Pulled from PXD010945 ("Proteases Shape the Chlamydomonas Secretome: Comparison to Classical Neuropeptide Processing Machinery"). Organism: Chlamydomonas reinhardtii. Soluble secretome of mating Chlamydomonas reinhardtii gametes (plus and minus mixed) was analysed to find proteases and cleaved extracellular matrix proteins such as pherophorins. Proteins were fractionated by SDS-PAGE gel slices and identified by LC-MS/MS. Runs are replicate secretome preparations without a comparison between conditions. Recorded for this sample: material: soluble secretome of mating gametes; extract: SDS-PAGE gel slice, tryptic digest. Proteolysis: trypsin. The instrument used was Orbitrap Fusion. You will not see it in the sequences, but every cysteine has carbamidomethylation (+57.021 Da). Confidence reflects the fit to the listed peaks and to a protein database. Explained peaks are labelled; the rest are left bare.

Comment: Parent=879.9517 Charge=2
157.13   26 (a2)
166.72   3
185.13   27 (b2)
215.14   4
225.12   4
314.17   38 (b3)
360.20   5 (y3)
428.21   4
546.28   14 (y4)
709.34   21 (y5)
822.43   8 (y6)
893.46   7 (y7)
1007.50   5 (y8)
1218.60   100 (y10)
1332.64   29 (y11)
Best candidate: AIELNPNNAIYWANR
Estimated confidence: 0.99
Elemental formula: C79H119N23O23
Theoretical neutral mass: 1757.8849 Da
Matched intensity: 95%
Backbone bonds with an ion: 10 of 14
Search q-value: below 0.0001
Taxon: Chlamydomonas reinhardtii